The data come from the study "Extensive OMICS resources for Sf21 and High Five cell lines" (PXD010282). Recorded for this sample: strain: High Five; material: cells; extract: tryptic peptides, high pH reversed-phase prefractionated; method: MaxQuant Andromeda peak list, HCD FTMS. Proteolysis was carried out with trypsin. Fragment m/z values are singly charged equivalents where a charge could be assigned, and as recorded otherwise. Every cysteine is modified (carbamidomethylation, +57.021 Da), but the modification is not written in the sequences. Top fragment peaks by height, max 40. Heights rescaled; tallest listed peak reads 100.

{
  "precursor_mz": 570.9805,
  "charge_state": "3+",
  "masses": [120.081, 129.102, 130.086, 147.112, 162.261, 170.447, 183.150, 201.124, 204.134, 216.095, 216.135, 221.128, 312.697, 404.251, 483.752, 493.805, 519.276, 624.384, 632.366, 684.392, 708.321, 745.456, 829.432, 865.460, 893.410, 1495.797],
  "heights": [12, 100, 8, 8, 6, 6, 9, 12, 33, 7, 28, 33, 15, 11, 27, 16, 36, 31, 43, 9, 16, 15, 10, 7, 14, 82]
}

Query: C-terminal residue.
The residue is lysine (K).

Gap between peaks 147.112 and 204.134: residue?
The spacing comes out at 57.022. That corresponds to glycine (G), residue mass 57.021.

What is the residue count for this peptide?
15 amino acid residues.

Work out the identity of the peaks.
147.112 (y1+ +K), 204.134 (y2+ +G), 404.251 (y4+ +TV), 519.276 (y5+ +N[+0.9840]), 632.366 (y6+ +I), 745.456 (y7+ +L), 1495.797 (y13+), 216.135 (b2+ +SK), 829.432 (b7+), 483.752 (b8++ +H), 129.102 (y1-H2O+), 130.086 (y1-NH3+), 201.124 (int TV)

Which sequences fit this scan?
- SKEEILEHLIN[+0.9840]TVGK (0.99)

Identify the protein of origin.
Small ribosomal subunit protein mS25 (LOC118270711, A0A2H1WBS1, Spodoptera frugiperda), residues 95 to 109 (shared; other genes: 1).